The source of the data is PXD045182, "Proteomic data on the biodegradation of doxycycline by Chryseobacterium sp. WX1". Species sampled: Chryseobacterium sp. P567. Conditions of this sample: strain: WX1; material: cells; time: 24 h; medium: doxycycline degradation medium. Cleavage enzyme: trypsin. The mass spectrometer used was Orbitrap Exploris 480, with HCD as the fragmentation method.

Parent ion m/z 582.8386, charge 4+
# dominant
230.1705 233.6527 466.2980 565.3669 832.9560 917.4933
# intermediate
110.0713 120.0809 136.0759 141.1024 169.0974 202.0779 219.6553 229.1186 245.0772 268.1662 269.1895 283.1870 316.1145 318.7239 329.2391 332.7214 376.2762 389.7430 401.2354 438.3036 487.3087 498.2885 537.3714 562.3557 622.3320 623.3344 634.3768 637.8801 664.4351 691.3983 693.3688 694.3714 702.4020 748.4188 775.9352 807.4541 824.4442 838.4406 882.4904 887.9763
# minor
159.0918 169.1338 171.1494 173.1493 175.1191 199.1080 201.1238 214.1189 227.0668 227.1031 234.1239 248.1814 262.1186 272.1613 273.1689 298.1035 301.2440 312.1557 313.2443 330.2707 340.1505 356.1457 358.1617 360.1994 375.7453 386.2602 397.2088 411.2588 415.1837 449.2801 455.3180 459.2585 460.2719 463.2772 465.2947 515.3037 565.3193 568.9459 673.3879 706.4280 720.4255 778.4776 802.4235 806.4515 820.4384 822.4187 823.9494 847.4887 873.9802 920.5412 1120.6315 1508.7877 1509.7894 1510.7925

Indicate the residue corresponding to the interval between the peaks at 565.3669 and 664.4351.
The two peaks differ by 99.0682; this matches valine (V), residue mass 99.0684.

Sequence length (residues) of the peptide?
13 residues in total.

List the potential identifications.
(+229.16)-VHVVNFEK(+229.16)PEEWK(+229.16) (99%)

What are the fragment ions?
376.2762 y1; 562.3557 y2; 691.3983 y3; 820.4384 y4; 917.4933 y5; 637.8801 y6++; 702.4020 y7++; 775.9352 y8++; 832.9560 y9++; 882.4904 y10++; 329.2391 b1; 466.2980 b2; 233.6527 b2++; 565.3669 b3; 283.1870 b3++; 664.4351 b4; 332.7214 b4++; 778.4776 b5; 389.7430 b5++; 463.2772 b6++; 706.4280 b8++; 273.1689 y2-NH3++; 673.3879 y3-H2O; 802.4235 y4-H2O; 823.9494 y9-H2O++; 824.4442 y9-NH3++; 873.9802 y10-NH3++; 301.2440 a1; 438.3036 a2; 537.3714 a3; 199.1080 int PE-CO; 214.1189 int VN; 227.1031 int PE; 234.1239 int NF-CO; 262.1186 int NF; 356.1457 int PEE; 455.3180 int K(+229.16)P; 487.3087 int EK(+229.16); 634.3768 int FEK(+229.16); 748.4188 int NFEK(+229.16); 110.0713 imm H; 120.0809 imm F; 159.0918 imm W; 230.1705 cleaved tag